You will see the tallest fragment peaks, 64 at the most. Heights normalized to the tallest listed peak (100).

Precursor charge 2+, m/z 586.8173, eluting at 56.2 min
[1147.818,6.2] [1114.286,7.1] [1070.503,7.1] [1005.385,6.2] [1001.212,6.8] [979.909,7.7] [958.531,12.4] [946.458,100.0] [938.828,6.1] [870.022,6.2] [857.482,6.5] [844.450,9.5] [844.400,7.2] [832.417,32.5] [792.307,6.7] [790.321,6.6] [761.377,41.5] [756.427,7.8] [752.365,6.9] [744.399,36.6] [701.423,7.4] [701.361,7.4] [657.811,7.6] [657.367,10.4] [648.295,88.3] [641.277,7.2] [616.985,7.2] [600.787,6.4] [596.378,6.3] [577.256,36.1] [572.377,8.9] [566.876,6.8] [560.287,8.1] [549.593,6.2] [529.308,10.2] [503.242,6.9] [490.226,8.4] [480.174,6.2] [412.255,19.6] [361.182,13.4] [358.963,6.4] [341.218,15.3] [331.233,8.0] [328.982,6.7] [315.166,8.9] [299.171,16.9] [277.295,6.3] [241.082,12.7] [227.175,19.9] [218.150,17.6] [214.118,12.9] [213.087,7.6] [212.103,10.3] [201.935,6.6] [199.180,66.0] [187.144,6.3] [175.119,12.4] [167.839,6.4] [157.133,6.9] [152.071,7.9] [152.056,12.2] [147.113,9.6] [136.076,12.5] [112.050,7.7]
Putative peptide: LINALASEGER (prob. 99%)
PTMs: none | Formula: C49H85N15O18 | Calculated monoisotopic mass: 1171.6197 Da | Matched intensity: 52%
Fragment ions: 175.119 y1; 361.182 y3; 490.226 y4; 577.256 y5; 648.295 y6; 761.377 y7; 832.417 y8; 946.458 y9; 227.175 b2; 341.218 b3; 412.255 b4; 596.378 b6; 199.180 a2; 299.171 int. INA

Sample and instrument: The sample was sourced from Chlamydomonas reinhardtii. Sample conditions: material: soluble secretome of mating gametes; extract: SDS-PAGE gel slice, tryptic digest. Proteins were subjected to digestion with trypsin. Instrument: Orbitrap Fusion.